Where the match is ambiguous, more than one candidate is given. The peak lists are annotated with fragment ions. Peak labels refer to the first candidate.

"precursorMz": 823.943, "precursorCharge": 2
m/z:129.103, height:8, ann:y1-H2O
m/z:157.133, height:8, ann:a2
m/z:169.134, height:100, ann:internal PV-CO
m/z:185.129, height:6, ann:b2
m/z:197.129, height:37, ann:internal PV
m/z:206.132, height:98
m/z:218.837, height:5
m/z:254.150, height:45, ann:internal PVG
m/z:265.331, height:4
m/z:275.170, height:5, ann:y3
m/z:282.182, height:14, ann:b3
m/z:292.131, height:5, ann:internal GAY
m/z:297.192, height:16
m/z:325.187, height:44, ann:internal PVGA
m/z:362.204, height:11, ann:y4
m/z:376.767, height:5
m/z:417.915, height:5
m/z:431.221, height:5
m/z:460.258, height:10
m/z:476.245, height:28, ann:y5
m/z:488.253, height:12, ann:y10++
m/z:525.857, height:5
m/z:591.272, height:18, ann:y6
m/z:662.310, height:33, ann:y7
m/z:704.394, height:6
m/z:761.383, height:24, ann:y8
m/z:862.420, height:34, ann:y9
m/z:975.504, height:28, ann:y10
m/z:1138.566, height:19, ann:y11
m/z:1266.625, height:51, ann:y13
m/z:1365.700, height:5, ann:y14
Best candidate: ALPVGAYLTVADNSGAK 99%
Elemental formula: C73H119N19O24
Calculated monoisotopic mass: 1645.8675 Da
Source protein: Large ribosomal subunit protein uL14 (rpl14, Q8U009)
Residues: 20-36
Species: Pyrococcus furiosus

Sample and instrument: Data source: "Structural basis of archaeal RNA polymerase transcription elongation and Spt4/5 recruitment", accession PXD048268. Organism: Pyrococcus furiosus. Structure-function study of archaeal RNA polymerase and Spt4/5 in Pyrococcus furiosus. Affinity purification-mass spectrometry compared His-tagged RNA polymerase (rpoD-tagged strain) pulldowns with a His-tag-only control strain to identify interacting proteins, four replicates each. Sample details: material: His-tag affinity eluate from cell lysate; genotype: His-tagged rpoD (RNA polymerase subunit D); treatment: pulldown bait: His-tagged RNA polymerase; time: 12 hours growth; medium: half-strength SME with yeast extract, peptone, pyruvate; setting: 95 °C, anaerobic. Proteolytic enzyme: trypsin. Acquired on Q Exactive HF.